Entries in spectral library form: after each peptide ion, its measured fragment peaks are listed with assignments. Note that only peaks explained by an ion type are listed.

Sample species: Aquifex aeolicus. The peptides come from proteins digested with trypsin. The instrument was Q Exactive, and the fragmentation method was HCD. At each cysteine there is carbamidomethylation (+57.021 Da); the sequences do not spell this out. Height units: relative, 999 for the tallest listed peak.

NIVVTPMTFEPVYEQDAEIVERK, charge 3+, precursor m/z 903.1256
169.133 / 31 [PV-CO internal]
171.149 / 63 [VV-CO internal]
181.096 / 33 [TP-H2O internal]
183.113 / 85 [VT-H2O internal]
197.128 / 48 [PV internal]
199.108 / 49 [TP internal]
199.144 / 63 [VV internal]
200.139 / 999 [a2+]
201.106 / 49 [PM-CO internal]
201.123 / 50 [VT internal]
227.103 / 35 [EP internal]
228.134 / 834 [b2+]
229.100 / 102 [PM internal]
249.123 / 32 [TF internal]
282.180 / 35 [VVT-H2O internal]
299.209 / 30 [a3+]
300.191 / 79 [VVT internal]
303.214 / 51 [y2+]
309.192 / 28 [b3-H2O+]
310.175 / 43 [b3-NH3+]
312.137 / 92 [TPM-H2O internal]
327.202 / 611 [b3+]
330.148 / 142 [TPM internal]
426.271 / 157 [b4+]
431.194 / 34 [TPMT internal]
527.316 / 76 [b5+]
531.326 / 88 [y4+]
606.258 / 210 [PMTFE internal]
644.412 / 49 [y5+]
773.453 / 38 [y6+]
788.401 / 190 [y13++]
844.497 / 121 [y7+]
852.919 / 44 [y14++]
926.459 / 49 [y15++]
959.517 / 54 [y8+]
976.983 / 112 [y16++]
1042.508 / 74 [y17++]
1082.018 / 64 [y18-H2O++]
1087.570 / 99 [y9+]
1091.030 / 598 [y18++]
1141.550 / 240 [y19++]
1191.082 / 75 [y20++]
1216.614 / 99 [y10+]
1240.624 / 53 [y21++]
1241.131 / 142 [y21++ isotope]
1379.682 / 163 [y11+]
1575.800 / 753 [y13+]
1704.828 / 140 [y14+]
1851.913 / 111 [y15+]
P(correct): 99%

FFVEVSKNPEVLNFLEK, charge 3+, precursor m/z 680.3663
185.165 / 183 [VL-CO internal]
199.108 / 100 [PE-CO internal]
201.123 / 248 [VE-CO internal]
213.159 / 92 [VL internal]
215.139 / 53 [LE-CO internal]
216.134 / 272 [SK internal]
219.149 / 164 [FV-CO internal]
227.103 / 90 [PE internal]
228.135 / 206 [LN internal]
229.118 / 230 [VE internal]
233.165 / 133 [FL-CO internal]
243.135 / 54 [LE internal]
247.144 / 72 [FV internal]
258.143 / 62 [y2-H2O+]
261.158 / 77 [FL internal]
262.119 / 57 [NF internal]
267.149 / 999 [a2+]
276.155 / 61 [y2+]
295.144 / 635 [b2+]
317.162 / 91 [y5-NH3++]
326.171 / 50 [PEV internal]
330.179 / 63 [SKN internal]
375.202 / 82 [LNF internal]
376.200 / 50 [b3-H2O+]
389.241 / 80 [y3+]
394.213 / 77 [b3+]
429.246 / 95 [VSKN internal]
495.259 / 50 [a4+]
523.259 / 62 [b4+]
536.302 / 90 [y4+]
544.809 / 74 [y9++]
553.296 / 55 [PEVLN internal]
589.302 / 50 [b10++]
650.349 / 116 [y5+]
657.351 / 123 [y11-NH3++]
700.369 / 68 [y12-H2O++]
709.379 / 118 [y12++]
758.925 / 91 [y13++]
763.428 / 226 [y6+]
814.434 / 104 [y14-H2O++]
823.436 / 153 [y14++]
823.943 / 198 [y14++ isotope]
862.501 / 225 [y7+]
864.470 / 98 [y15-NH3++]
872.973 / 207 [y15++]
951.490 / 87 [b8+]
991.539 / 59 [y8+]
1088.598 / 659 [y9+]
1202.641 / 179 [y10+]
1203.636 / 196 [y10+ isotope]
P(correct): 99%